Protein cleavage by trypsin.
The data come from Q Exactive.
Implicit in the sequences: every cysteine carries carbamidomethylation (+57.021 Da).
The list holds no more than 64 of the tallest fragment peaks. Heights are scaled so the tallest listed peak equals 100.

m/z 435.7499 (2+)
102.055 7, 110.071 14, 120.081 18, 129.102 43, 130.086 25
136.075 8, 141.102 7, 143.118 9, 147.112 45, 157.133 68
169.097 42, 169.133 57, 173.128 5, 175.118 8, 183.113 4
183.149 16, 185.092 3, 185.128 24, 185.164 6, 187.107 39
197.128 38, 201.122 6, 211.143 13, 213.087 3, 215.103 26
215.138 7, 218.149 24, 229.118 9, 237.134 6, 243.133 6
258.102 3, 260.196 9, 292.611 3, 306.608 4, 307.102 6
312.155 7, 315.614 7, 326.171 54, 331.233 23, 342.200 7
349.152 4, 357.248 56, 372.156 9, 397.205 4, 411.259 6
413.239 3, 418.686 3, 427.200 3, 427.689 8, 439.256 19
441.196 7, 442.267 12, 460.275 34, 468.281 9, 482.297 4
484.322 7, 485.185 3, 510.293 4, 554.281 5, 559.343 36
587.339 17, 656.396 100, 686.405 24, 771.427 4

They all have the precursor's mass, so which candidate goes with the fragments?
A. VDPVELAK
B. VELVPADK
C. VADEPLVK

Candidate A: VDPVELAK.

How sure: 99%
Peaks accounted for:
147.112: y1
218.149: y2
331.233: y3
460.275: y4
559.343: y5
656.396: y6
771.427: y7
215.103: b2
312.155: b3
129.102: y1-H2O
130.086: y1-NH3
201.122: y2-NH3
442.267: y4-H2O
187.107: a2
326.171: int PVE
342.200: int VEL
413.239: int VELA
439.256: int PVEL
441.196: int DPVE
510.293: int PVELA
102.055: imm(E)